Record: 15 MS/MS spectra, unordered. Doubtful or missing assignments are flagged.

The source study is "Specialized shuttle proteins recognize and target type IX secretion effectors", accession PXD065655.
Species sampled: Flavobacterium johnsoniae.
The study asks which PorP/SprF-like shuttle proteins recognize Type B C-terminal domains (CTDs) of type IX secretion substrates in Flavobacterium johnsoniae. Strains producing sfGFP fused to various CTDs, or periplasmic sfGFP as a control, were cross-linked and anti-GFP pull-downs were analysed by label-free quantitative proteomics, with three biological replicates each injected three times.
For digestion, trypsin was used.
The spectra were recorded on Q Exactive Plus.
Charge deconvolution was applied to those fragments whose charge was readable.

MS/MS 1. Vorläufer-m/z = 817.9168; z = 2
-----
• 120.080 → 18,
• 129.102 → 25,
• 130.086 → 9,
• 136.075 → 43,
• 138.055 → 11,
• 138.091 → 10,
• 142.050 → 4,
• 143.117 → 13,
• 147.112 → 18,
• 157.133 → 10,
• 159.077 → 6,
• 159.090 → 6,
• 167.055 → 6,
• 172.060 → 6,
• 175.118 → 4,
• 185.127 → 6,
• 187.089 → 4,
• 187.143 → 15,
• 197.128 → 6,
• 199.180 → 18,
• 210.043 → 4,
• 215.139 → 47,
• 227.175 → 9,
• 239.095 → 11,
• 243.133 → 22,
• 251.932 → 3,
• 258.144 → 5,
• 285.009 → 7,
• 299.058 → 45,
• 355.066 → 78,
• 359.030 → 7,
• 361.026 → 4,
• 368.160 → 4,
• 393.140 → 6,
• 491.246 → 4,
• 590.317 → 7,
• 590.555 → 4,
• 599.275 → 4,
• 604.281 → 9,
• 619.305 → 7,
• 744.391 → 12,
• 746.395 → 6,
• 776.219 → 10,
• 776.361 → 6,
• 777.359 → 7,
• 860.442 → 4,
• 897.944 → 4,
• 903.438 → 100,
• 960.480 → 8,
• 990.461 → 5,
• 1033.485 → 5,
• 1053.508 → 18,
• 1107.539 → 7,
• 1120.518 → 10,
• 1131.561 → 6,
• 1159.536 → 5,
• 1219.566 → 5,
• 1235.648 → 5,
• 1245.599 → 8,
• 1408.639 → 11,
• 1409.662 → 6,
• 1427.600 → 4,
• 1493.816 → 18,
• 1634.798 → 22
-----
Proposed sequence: IIYDNIPTDVE(+57.02)ASK
Posterior probability: 70%
Not ruled out: none close
Measured neutral mass: 1633.819 Da
Fragment matches:
mz,ion
903.438,y_8
136.075,imm Y
129.102,y_1-H2O
199.180,a_2
147.112,y_1
1408.639,y_12
227.175,b_2
130.086,y_1-NH3
1245.599,y_11
619.305,b_5
590.317,y_5
393.140,int. YDN
491.246,y_4

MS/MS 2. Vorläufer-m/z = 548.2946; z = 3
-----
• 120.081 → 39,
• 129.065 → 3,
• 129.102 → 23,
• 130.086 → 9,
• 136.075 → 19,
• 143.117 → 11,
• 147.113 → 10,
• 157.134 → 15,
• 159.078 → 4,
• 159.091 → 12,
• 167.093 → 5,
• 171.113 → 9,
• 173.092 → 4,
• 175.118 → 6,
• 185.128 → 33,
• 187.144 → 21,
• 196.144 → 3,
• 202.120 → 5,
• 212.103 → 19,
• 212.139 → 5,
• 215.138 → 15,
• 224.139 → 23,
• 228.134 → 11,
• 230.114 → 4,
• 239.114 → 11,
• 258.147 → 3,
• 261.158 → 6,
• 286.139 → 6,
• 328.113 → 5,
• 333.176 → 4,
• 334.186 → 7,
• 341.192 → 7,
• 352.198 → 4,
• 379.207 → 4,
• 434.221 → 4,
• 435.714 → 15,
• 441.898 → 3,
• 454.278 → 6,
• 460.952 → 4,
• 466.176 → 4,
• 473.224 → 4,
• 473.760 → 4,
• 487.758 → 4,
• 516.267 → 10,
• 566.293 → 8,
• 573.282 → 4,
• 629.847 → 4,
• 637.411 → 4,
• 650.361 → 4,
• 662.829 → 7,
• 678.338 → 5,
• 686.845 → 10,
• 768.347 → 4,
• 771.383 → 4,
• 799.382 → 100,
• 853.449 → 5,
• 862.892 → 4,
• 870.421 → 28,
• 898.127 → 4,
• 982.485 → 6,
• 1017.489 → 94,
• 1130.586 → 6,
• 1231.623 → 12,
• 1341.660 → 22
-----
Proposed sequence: IAVQTIFAPE(+57.02)HGFR
Posterior probability: 50%
Not ruled out: IAVQTIFAPEH(+57.02)GFR (prob. 25%)
The fragments leave the site open.
Measured neutral mass: 1641.862 Da
Fragment matches, assuming the first:
mz,ion
799.382,y_6
1017.489,y_8
120.081,imm F
185.128,b_2
870.421,y_7
1341.660,y_11-H2O
187.144,int. TI-CO
212.103,int. QT-H2O
435.714,y_7(2+)
157.134,a_2
215.138,int. TI
1231.623,y_10
228.134,int. VQ
143.117,int. AV-CO
516.267,y_4
171.113,int. AV
261.158,int. IF
175.118,y_1
202.120,int. QT-CO
230.114,int. QT
379.207,y_3

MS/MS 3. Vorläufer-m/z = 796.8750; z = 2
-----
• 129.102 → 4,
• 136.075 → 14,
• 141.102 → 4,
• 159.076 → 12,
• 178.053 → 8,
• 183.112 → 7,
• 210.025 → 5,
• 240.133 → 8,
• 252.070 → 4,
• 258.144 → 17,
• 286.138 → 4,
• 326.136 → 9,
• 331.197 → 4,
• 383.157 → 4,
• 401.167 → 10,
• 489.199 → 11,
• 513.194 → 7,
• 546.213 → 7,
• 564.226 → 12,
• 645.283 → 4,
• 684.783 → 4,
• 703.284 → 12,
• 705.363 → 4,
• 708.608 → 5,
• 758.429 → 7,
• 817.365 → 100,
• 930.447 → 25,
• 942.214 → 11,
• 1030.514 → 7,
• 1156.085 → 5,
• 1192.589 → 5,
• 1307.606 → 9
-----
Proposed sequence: E(+57.02)VDYVIPANDDASK
Posterior probability: 25%
Not ruled out: (+57.02)-EVDYVIPANDDASK (prob. 15%)
The fragments leave the site open.
Measured neutral mass: 1591.735 Da
Fragment matches, assuming the first:
mz,ion
817.365,y_8
930.447,y_9
258.144,a_2
136.075,imm Y
159.076,a_1
564.226,b_4
703.284,y_7-NH3
401.167,b_3
1307.606,y_12
513.194,int. PANDD
546.213,b_4-H2O
1192.589,y_11
645.283,b_5-H2O
129.102,y_1-H2O
383.157,b_3-H2O
286.138,b_2

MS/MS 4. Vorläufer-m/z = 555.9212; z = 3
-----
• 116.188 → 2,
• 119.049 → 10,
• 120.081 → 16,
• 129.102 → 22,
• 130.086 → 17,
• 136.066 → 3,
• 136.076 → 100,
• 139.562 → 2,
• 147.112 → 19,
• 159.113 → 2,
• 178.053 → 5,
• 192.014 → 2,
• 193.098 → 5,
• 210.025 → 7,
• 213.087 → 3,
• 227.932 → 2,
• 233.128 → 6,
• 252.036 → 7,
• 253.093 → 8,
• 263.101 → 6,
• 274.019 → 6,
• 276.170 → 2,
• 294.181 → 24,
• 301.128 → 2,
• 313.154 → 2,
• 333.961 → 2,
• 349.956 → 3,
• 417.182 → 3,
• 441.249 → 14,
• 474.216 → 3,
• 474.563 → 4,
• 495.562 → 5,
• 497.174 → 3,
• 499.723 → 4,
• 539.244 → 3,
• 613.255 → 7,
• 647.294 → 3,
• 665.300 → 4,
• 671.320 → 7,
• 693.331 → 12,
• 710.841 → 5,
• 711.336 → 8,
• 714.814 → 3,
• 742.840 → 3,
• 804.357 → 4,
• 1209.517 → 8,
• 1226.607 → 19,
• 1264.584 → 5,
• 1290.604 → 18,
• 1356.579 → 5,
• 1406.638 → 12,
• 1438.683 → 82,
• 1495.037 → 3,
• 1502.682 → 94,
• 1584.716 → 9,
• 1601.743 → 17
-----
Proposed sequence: YPDH(+57.02)M(+15.99)KQHDFFK
Posterior probability: 30%
Not ruled out: (+57.02)-YPDHM(+15.99)KQHDFFK (prob. 25%); YPD(+57.02)HM(+15.99)KQHDFFK (prob. 10%); YPDHM(+15.99)K(+57.02)QHDFFK (prob. 5%)
The fragments leave the site open.
Measured neutral mass: 1664.742 Da
Fragment matches, assuming the first:
mz,ion
136.076,imm Y
1502.682,y_11
1438.683,y_11-CH4SO
294.181,y_2
129.102,y_1-H2O
147.112,y_1
1226.607,y_9-CH4SO
1290.604,y_9
130.086,y_1-NH3
120.081,imm F
441.249,y_3
693.331,y_5
253.093,int. HD
613.255,b_9(2+)
263.101,int. DF
233.128,a_2
213.087,int. PD
742.840,y_11-H2O(2+)
539.244,y_4-NH3
276.170,y_2-H2O

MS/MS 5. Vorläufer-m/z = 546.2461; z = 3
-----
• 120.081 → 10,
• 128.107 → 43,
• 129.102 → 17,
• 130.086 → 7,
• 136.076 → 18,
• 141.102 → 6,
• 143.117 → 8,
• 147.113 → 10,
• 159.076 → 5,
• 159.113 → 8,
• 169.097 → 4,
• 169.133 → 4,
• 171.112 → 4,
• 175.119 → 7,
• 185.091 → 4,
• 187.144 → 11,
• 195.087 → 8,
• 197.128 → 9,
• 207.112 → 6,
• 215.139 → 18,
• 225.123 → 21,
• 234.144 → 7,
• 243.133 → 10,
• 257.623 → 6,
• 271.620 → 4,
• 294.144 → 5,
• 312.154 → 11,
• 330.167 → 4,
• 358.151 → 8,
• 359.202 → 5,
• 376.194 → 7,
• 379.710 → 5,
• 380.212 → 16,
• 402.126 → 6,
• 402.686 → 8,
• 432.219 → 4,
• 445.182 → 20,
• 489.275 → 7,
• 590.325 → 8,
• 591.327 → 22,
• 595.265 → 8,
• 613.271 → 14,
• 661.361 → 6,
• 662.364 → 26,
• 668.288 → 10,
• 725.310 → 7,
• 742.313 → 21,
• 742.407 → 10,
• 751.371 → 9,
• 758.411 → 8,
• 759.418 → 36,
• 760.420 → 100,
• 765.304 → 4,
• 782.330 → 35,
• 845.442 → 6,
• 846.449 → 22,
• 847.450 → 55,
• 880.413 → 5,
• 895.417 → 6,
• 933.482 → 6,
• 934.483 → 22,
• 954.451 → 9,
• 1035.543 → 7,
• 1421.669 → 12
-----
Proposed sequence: GHYSPAEIND(+57.02)DFSK
Posterior probability: 35%
Not ruled out: GHYSPAEINDD(+57.02)FSK (prob. 35%)
The fragments leave the site open.
Measured neutral mass: 1635.716 Da
Fragment matches, assuming the first:
mz,ion
782.330,y_6
742.313,b_7
445.182,b_4
136.076,imm Y
129.102,y_1-H2O
613.271,b_6
120.081,imm F
147.113,y_1
668.288,y_5
358.151,b_3
595.265,b_6-H2O
195.087,b_2
130.086,y_1-NH3
234.144,y_2
402.126,int. ND(+57.02)D
895.417,y_7
765.304,y_6-NH3
271.620,b_5(2+)

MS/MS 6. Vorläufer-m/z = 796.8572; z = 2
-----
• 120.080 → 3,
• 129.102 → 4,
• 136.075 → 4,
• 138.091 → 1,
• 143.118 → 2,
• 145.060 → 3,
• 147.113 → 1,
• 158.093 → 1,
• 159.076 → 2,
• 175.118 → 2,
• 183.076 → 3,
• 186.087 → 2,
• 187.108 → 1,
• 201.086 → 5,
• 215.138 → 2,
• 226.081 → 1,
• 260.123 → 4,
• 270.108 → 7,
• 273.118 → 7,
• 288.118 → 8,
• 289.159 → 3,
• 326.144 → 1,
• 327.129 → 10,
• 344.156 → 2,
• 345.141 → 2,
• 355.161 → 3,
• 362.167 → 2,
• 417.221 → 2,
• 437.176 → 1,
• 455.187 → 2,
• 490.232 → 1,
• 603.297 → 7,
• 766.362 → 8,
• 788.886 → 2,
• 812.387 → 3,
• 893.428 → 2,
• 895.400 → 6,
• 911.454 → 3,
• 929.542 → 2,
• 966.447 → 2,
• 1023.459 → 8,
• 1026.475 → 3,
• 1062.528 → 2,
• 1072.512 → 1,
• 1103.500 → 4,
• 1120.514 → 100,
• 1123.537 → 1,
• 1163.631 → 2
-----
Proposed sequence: (+27.99)-TASGQPGAEYWQNR
Posterior probability: 80%
Not ruled out: T(+27.99)ASGQPGAEYWQNR (prob. 10%)
The fragments leave the site open.
Protein: Peptidase M1 membrane alanine aminopeptidase domain-containing protein (SAMN05444388_104142, A0A1M5MDU4)
Position in protein: 58-71
Measured neutral mass: 1591.700 Da
Fragment matches, assuming the first:
mz,ion
1120.514,y_9
327.129,b_4-H2O
1023.459,y_8
288.118,b_3
766.362,y_5
273.118,int. SGQ
603.297,y_4
270.108,b_3-H2O
895.400,y_6
201.086,b_2
260.123,a_3
1103.500,y_9-NH3
136.075,imm Y
183.076,b_2-H2O
289.159,y_2
145.060,int. SG
355.161,int. PGAE
344.156,int. ASGQ
345.141,b_4
159.076,int. AS
417.221,y_3
455.187,b_5-H2O
175.118,y_1
186.087,int. GQ
966.447,y_7
158.093,y_1-NH3

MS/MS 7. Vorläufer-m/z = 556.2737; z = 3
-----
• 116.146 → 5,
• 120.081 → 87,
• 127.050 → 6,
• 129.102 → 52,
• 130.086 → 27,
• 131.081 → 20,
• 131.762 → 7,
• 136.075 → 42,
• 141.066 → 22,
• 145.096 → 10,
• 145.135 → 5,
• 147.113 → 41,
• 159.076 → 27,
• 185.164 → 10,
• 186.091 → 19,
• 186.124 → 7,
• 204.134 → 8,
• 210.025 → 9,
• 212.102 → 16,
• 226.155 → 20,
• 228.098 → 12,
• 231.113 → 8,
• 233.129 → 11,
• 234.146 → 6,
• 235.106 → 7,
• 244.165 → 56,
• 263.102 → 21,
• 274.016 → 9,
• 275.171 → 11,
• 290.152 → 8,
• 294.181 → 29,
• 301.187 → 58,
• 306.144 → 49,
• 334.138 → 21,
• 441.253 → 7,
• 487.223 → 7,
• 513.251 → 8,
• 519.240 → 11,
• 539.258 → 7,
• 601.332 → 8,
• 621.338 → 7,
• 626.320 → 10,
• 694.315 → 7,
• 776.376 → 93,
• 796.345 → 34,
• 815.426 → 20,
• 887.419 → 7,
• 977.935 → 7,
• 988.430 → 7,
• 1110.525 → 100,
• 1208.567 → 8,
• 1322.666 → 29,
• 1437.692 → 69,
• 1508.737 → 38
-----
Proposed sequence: GTADAGEHIVDGKD(+57.02)PK
Posterior probability: 55%
Not ruled out: GTADAGEHIVDGK(+57.02)DPK (prob. 15%)
The fragments leave the site open.
Measured neutral mass: 1665.799 Da
Fragment matches, assuming the first:
mz,ion
1437.692,y_13
244.165,y_2
129.102,y_1-H2O
147.113,y_1
1508.737,y_14
1322.666,y_12
159.076,b_2
130.086,y_1-NH3
141.066,b_2-H2O
226.155,y_2-H2O
815.426,y_7
131.081,a_2
212.102,b_3-H2O
626.320,y_11(2+)
601.332,y_5

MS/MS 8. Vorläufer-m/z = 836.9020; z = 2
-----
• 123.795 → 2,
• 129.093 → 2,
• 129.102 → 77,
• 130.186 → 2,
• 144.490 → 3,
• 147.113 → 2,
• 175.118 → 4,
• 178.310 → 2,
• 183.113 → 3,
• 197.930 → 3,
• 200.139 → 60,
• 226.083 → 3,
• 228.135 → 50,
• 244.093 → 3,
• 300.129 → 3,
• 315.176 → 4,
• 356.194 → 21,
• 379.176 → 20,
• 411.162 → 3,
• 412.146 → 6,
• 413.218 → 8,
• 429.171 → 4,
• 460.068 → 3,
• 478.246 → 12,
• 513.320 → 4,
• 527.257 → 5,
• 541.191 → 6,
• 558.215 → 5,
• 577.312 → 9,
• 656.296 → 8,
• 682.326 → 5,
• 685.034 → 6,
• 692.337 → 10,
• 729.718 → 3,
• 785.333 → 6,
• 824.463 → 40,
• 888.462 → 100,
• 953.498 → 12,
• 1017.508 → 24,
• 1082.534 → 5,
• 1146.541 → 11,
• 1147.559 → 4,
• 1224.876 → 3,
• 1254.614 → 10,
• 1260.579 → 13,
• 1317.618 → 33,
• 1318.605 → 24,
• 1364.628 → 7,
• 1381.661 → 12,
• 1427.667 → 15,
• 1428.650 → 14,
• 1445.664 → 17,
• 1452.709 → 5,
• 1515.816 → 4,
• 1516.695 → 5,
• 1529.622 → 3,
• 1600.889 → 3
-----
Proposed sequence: (+57.02)-VAQGNEEPVDVVGM(+15.99)R
Posterior probability: 85%
Not ruled out: none close
Chemical formula: C68H113N21O26S
Bonds covered: 12 of 14
Measured neutral mass: 1671.789 Da
Order not fixed by the main ion series: P8-V9, G13-M14
Fragment matches:
mz,ion
888.462,y_8
129.102,a_1
200.139,a_2
228.135,b_2
824.463,y_8-CH4SO
1317.618,y_12
1017.508,y_9
356.194,b_3
379.176,y_3
1445.664,y_13
1427.667,y_13-H2O
1428.650,y_13-NH3
1260.579,y_11
1381.661,y_13-CH4SO
478.246,y_4
953.498,y_9-CH4SO
1146.541,y_10
692.337,y_6
577.312,y_5
656.296,b_6
413.218,b_4
785.333,b_7
1452.709,y_14-CH4SO
527.257,b_5
1516.695,y_14
175.118,y_1
429.171,int. QGNE
315.176,y_3-CH4SO
244.093,int. NE
226.083,int. NE-H2O
300.129,int. QGN

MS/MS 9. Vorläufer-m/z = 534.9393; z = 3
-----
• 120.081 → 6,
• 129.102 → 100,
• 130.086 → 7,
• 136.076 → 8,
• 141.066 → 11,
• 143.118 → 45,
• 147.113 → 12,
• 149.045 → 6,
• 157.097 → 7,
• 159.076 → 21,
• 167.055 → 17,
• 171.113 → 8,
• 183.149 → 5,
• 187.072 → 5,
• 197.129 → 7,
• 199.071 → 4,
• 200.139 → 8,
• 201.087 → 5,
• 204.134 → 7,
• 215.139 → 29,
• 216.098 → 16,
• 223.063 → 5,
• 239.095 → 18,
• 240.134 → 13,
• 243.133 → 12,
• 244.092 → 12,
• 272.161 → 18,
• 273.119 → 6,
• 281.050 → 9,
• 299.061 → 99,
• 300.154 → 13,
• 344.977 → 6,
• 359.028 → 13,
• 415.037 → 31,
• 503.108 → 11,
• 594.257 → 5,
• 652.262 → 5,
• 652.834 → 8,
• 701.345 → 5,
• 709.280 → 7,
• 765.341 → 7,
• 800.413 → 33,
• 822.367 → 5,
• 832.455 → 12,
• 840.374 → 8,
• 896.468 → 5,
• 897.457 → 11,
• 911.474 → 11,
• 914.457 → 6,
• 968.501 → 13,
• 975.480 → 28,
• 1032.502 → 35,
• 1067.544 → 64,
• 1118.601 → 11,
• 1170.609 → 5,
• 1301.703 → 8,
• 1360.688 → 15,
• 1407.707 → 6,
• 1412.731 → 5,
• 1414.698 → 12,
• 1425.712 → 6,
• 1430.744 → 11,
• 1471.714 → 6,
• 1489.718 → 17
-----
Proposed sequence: LEAEKPIIDE(+57.02)M(+15.99)NK
Posterior probability: 30%
Not ruled out: none close
Measured neutral mass: 1601.796 Da
Fragment matches:
mz,ion
129.102,y_1-H2O
1032.502,y_8
215.139,a_2
1489.718,y_12
1360.688,y_11
968.501,y_8-CH4SO
243.133,b_2
147.113,y_1
709.280,y_5
130.086,y_1-NH3
1425.712,y_12-CH4SO
1471.714,y_12-H2O
822.367,y_6
594.257,y_4

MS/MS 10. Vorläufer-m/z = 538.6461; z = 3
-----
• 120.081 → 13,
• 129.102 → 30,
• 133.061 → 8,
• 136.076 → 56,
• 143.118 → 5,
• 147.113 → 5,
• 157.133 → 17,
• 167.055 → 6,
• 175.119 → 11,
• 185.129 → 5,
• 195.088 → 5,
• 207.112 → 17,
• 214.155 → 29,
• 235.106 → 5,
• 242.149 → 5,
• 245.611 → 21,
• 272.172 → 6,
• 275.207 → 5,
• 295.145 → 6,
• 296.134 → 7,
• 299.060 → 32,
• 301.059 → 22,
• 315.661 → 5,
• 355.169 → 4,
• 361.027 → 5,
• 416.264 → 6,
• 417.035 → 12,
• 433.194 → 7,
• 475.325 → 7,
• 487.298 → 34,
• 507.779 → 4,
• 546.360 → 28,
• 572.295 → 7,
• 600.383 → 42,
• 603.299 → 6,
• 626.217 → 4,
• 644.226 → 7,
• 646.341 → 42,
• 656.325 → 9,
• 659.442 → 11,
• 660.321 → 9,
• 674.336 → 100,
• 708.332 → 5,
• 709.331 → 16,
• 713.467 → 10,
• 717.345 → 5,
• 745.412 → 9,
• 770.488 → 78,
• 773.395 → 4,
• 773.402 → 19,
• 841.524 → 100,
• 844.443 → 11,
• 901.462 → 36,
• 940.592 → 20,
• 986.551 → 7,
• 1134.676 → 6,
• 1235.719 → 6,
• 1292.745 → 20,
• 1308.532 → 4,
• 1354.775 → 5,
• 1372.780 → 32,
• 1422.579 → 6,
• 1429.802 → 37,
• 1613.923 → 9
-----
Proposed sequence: unknown
Measured neutral mass: 1612.916 Da

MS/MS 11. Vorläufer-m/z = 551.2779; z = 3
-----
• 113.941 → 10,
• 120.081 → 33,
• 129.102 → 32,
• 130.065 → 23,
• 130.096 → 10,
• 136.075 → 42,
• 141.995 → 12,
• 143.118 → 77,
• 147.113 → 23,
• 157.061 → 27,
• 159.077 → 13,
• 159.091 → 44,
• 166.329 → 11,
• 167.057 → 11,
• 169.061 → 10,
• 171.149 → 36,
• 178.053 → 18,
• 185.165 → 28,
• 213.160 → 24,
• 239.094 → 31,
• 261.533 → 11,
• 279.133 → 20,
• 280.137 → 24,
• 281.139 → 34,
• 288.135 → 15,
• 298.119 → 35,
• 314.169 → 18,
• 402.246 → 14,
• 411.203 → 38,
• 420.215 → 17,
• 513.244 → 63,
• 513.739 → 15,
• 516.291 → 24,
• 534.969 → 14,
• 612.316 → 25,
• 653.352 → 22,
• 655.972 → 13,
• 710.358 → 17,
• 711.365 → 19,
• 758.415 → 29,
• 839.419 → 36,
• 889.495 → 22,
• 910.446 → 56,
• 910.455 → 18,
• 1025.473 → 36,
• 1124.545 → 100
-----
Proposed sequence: unidentified
Measured neutral mass: 1650.812 Da

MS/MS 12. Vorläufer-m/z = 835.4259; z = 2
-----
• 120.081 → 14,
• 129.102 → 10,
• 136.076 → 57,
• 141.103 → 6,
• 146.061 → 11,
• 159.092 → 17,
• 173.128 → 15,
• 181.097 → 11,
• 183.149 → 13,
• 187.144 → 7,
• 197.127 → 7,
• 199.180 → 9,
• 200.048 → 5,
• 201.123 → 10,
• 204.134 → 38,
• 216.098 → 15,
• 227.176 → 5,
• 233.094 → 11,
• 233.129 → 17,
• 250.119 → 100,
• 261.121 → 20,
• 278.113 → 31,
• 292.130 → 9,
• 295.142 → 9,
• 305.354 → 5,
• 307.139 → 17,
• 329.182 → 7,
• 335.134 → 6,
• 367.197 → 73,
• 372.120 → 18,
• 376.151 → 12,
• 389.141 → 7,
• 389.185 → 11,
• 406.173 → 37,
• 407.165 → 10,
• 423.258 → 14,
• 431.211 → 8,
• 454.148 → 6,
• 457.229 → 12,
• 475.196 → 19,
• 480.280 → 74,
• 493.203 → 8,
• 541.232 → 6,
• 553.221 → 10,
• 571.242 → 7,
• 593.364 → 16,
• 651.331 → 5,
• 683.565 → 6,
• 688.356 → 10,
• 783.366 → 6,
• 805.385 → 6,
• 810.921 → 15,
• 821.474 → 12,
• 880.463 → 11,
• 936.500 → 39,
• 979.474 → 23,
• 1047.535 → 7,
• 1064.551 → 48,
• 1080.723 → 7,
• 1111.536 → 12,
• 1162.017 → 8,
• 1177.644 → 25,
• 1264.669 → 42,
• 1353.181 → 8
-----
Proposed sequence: no confident match
Measured neutral mass: 1668.837 Da

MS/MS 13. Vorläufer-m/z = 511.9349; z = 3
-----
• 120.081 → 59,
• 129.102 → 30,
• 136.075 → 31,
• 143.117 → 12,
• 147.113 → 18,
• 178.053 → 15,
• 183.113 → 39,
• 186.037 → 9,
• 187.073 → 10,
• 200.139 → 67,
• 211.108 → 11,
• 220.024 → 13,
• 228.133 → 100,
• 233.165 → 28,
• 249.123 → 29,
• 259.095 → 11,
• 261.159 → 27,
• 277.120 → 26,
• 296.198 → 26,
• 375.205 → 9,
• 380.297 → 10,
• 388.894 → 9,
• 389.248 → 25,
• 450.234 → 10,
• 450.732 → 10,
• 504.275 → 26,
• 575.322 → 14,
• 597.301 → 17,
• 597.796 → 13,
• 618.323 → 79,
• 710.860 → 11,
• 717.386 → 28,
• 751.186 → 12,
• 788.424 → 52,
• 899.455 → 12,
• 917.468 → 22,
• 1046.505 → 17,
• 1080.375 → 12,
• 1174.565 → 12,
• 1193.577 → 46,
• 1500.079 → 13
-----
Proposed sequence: INIFEEAVNN(+0.98)NKK
Posterior probability: 95%
Not ruled out: none close
Chemical formula: C67H108N18O23
Bonds covered: 11 of 12
Measured neutral mass: 1532.783 Da
Order not fixed by the main ion series: N11-K12
Fragment matches:
mz,ion
228.133,b_2
618.323,y_5
200.139,a_2
120.081,imm F
788.424,y_7
1193.577,y_10
129.102,y_1-H2O
249.123,int. FE-CO
717.386,y_6
233.165,int. IF-CO
261.159,int. IF
504.275,y_4
277.120,int. FE
389.248,y_3
917.468,y_8
147.113,y_1
1046.505,y_9
899.455,b_8-NH3
211.108,b_2-NH3
710.860,y_12(2+)
450.732,y_8-H2O(2+) iso1
450.234,y_8-H2O(2+)
375.205,int. NIF

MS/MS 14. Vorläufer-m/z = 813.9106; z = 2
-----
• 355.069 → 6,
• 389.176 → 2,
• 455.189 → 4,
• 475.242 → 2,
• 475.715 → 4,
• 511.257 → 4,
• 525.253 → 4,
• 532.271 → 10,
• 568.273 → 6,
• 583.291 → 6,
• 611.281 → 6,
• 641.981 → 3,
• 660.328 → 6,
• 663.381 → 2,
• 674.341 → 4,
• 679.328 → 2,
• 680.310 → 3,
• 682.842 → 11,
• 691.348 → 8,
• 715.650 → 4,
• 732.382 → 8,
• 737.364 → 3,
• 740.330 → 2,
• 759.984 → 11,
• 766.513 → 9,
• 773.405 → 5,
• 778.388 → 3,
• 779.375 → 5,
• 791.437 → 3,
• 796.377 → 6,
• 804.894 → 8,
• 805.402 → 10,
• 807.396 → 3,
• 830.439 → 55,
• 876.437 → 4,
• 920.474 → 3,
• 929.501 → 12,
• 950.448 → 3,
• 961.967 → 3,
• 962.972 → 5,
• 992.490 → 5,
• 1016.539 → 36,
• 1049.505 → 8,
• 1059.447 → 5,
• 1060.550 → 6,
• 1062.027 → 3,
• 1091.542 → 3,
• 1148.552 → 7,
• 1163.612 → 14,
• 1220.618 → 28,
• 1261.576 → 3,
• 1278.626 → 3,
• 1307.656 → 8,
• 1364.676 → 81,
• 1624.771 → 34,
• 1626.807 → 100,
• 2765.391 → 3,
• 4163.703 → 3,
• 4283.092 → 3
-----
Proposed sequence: YVGSGFSVGLQGS(+27.99)VNK
Posterior probability: 85%
Not ruled out: none close
Chemical formula: C72H111N19O24
Bonds covered: 12 of 15
Measured neutral mass: 1625.807 Da
Order not fixed by the main ion series: S13-K16
Fragment matches:
mz,ion
1626.807,parent
1364.676,y_14
830.439,y_8
1016.539,y_10
1220.618,y_12
1163.612,y_11
929.501,y_9
682.842,y_14(2+)
805.402,parent-NH3(2+)
532.271,y_5
804.894,parent-H2O(2+)
1307.656,y_13
732.382,y_15(2+)
660.328,y_6
611.281,b_6
773.405,y_7
779.375,b_8-H2O
674.341,y_14-NH3(2+)
680.310,b_7-H2O
475.242,y_4
389.176,b_4-H2O

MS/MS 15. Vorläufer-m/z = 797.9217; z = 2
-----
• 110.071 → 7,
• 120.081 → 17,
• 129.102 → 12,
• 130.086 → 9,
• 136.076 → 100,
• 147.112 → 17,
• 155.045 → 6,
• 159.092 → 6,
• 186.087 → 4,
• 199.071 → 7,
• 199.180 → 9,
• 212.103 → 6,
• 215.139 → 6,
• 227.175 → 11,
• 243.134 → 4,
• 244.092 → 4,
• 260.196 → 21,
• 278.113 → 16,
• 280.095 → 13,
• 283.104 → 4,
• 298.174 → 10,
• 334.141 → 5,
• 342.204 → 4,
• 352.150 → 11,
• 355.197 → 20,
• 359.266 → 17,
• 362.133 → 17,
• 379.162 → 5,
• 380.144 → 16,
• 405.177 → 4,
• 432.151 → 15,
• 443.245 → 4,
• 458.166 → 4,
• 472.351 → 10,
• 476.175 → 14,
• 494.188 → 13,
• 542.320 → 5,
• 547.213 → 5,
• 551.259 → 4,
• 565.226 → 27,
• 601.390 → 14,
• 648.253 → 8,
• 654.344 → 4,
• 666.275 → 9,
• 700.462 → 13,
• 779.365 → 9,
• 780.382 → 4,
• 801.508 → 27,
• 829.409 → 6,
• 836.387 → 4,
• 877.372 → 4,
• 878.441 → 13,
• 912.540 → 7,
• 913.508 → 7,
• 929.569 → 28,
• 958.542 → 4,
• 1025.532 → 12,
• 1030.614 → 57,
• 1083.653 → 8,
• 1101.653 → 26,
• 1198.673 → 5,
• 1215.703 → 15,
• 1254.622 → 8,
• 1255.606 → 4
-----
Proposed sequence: (+27.99)-TSYNATQTVEIVLK
Posterior probability: 75%
Not ruled out: TS(+27.99)YNATQTVEIVLK (prob. 10%); T(+27.99)SYNATQTVEIVLK (prob. 5%)
The fragments leave the site open.
Protein: DUF541 domain-containing protein (SAMN05444388_11433, A0A1M6XYU0)
Position in protein: 101-114
Measured neutral mass: 1593.829 Da
Fragment matches, assuming the first:
mz,ion
136.076,imm Y
1030.614,y_9
929.569,y_8
801.508,y_7
565.226,b_5
1101.653,y_10
260.196,y_2
362.133,b_3-H2O
147.112,y_1
359.266,y_3
278.113,int. YN
380.144,b_3
1215.703,y_11
476.175,b_4-H2O
601.390,y_5
494.188,b_4
700.462,y_6
129.102,y_1-H2O
352.150,a_3
472.351,y_4
666.275,b_6
130.086,y_1-NH3
1083.653,y_10-H2O
912.540,y_8-NH3
199.071,b_2-H2O
215.139,int. EI-CO
542.320,y_10-H2O(2+)
547.213,b_5-H2O
1198.673,y_11-NH3
186.087,int. NA
243.134,int. EI
342.204,int. VEI
877.372,b_8-H2O